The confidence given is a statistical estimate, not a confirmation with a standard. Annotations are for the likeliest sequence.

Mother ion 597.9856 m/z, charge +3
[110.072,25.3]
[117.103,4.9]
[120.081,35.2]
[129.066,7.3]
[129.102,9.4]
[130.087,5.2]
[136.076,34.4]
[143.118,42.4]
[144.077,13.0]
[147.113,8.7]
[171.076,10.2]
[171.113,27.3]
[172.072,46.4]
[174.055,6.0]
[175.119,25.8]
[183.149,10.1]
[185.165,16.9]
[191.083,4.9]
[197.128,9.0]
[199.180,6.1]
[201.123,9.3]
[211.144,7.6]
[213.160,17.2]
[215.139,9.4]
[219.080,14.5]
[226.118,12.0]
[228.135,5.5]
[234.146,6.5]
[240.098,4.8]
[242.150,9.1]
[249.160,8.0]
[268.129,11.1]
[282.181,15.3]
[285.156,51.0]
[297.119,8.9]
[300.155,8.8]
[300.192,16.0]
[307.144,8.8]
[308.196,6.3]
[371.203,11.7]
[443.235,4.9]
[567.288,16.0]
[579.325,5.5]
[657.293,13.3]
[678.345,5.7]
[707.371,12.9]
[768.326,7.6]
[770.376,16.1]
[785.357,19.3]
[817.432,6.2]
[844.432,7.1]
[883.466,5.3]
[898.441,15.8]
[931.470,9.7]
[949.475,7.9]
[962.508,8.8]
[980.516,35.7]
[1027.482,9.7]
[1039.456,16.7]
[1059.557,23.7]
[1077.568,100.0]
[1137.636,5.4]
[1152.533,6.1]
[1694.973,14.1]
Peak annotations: 147.113 y(1); 234.146 y(2); 371.203 y(3); 657.293 y(6); 770.376 y(7); 883.466 y(8); 980.516 y(9); 1077.568 y(10); 172.072 b(2); 285.156 b(3); 129.102 y(1)-H2O; 130.087 y(1)-NH3; 962.508 y(9)-H2O; 1059.557 y(10)-H2O; 268.129 b(3)-NH3; 144.077 a(2); 282.181 int VLS-H2O; 300.192 int VLS; 308.196 int PPI; 110.072 H immonium
Top hit: NGIVLSMPPIINGDHSK (prob. 99%)
Modifications: none; Elemental formula: C78H130N22O24S; Monoisotopic mass: 1790.9349 Da; Mass error: +0.0 ppm; Matched intensity: 45%; Bonds covered: 10 of 16; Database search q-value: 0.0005; Neutral mass: 1790.935 Da

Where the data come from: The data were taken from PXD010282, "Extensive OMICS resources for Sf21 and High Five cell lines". The study's record names Spodoptera frugiperda and Trichoplusia ni. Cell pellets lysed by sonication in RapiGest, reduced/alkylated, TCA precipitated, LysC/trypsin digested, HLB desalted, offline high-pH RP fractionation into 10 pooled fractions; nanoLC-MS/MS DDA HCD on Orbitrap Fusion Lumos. The sample: strain: Sf21; material: cells; extract: tryptic peptides, high pH reversed-phase prefractionated; method: MaxQuant Andromeda peak list, HCD FTMS. The digest was prepared with trypsin. Peaks come from MaxQuant's processed lists, in which most multiply charged fragments are given as 1+.